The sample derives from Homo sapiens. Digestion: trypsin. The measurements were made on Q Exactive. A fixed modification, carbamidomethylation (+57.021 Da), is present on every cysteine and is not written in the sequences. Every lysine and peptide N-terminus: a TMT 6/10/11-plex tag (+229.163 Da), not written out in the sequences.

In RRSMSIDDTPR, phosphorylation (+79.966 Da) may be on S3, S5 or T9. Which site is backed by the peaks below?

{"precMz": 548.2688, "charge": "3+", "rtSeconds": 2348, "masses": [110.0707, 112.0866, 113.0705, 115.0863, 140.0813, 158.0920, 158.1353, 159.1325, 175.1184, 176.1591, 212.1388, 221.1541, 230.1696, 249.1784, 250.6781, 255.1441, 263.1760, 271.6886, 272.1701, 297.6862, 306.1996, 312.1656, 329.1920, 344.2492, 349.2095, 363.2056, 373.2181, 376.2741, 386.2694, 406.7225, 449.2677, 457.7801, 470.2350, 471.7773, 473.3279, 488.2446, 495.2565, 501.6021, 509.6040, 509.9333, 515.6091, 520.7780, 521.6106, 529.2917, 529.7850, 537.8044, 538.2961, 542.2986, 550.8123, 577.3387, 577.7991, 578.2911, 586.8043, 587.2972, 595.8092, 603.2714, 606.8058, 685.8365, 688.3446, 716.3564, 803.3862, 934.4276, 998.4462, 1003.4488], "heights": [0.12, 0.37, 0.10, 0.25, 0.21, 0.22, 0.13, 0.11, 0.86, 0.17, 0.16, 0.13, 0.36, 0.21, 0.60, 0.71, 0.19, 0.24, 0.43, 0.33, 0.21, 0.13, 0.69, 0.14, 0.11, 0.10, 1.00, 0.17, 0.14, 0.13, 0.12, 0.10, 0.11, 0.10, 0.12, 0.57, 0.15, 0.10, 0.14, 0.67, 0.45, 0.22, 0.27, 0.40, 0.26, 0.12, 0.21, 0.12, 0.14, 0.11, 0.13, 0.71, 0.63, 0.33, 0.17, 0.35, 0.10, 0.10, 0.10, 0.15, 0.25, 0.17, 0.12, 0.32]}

Site assignment: S3 (RRS(ph)MSIDDTPR). Fits S3, not S5: y7 at 803.3862 and y8 at 934.4276. Supporting ion data: y3 at 373.2181, y4 at 488.2446 and y5 at 603.2714. Fit: S3, not T9.

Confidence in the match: 99%
Ions assigned: 175.1184 -> y1 +R, 272.1701 -> y2 +P, 373.2181 -> y3 +T, 488.2446 -> y4 +D, 603.2714 -> y5 +D, 716.3564 -> y6 +I, 803.3862 -> y7 +S, 934.4276 -> y8 +M, 386.2694 -> b1 +R, 271.6886 -> b2^2+ +R, 158.0920 -> y1-NH3, 255.1441 -> y2-NH3, 470.2350 -> y4-H2O, 1003.4488 -> y9-H3PO4, 263.1760 -> b2-NH3^2+, 306.1996 -> b3-H3PO4^2+, 471.7773 -> b6-H3PO4^2+, 529.2917 -> b7-H3PO4^2+, 586.8043 -> b8-H3PO4^2+, 515.6091 -> precursor-H3PO4^3+, 112.0866 -> imm. R-NH3, 230.1696 -> intact tag